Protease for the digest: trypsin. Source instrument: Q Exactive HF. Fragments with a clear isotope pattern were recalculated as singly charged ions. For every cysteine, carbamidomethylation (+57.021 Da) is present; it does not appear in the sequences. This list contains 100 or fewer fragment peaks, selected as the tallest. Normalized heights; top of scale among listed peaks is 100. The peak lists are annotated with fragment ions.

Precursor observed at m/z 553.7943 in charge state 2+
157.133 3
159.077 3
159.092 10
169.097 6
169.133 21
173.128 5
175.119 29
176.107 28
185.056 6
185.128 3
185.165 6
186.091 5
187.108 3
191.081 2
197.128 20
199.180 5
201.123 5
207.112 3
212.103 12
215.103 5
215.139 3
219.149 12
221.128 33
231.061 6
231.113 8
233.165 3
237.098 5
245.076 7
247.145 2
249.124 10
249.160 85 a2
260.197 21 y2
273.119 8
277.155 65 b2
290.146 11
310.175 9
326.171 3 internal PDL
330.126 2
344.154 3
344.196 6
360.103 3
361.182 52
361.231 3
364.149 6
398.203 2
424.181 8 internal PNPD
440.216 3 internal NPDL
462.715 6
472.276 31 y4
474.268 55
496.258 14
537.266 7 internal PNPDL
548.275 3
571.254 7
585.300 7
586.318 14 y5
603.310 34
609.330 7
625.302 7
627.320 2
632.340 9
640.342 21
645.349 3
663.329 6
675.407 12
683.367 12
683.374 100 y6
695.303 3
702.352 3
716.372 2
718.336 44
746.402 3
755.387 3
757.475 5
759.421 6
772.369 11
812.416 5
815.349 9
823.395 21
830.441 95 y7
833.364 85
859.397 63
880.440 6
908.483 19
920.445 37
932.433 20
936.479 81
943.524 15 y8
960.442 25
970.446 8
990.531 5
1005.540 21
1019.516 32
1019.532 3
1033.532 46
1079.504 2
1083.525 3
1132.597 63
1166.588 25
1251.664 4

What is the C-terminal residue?
It is lysine (K).

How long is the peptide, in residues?
The peptide is 9 residues long.

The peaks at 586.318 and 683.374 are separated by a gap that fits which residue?
The match is proline (P): gap 97.056, residue mass 97.053.

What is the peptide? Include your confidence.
{"YLFPNPDLK": "90%"}

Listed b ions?
b2.

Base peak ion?
The peak at m/z 683.374 is y6: the last 6 residues (PNPDLK), charge 1+.

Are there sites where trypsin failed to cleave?
None.